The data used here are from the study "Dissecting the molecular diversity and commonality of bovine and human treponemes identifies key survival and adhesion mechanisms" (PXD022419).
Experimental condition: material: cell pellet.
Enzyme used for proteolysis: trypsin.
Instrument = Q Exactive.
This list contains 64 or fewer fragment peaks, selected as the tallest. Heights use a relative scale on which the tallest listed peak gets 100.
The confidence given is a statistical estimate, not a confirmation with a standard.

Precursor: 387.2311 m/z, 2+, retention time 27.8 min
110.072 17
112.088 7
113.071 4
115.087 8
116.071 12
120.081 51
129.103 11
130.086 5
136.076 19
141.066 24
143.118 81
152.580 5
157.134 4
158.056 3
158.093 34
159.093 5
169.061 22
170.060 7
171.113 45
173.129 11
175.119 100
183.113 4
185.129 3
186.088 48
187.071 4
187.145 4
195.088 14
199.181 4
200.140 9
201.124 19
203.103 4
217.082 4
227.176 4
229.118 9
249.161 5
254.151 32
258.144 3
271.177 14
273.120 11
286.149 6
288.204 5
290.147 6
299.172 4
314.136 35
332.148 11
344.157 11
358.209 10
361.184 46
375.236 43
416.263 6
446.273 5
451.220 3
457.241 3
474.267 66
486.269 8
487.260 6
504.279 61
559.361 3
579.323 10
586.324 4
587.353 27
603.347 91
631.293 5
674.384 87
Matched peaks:
mz,ion
175.119,y(1) +R
288.204,y(2) +L
375.236,y(3) +S
504.279,y(4) +E
603.347,y(5) +V
674.384,y(6) +A
171.113,b(2) +VA
158.093,y(1)-NH3
271.177,y(2)-NH3
358.209,y(3)-NH3
486.269,y(4)-H2O
586.324,y(5)-NH3
143.118,a(2)
173.129,internal SL-CO
183.113,internal SL-H2O
201.124,internal SL
217.082,internal ES
229.118,internal VE
112.088,imm R-NH3
Possible identities:
  VAVESLR (confidence 0.99)
Modified residues: none
Formula: C33H60N10O11
Intensity explained: 52%
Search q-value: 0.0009
Neutral mass: 772.448 Da
Probably co-isolated: ANILADR (2+), giving b(2) 186.088, y(2) 290.147, b(3) 299.172, y(3) 361.184, y(4) 474.267, y(5) 587.353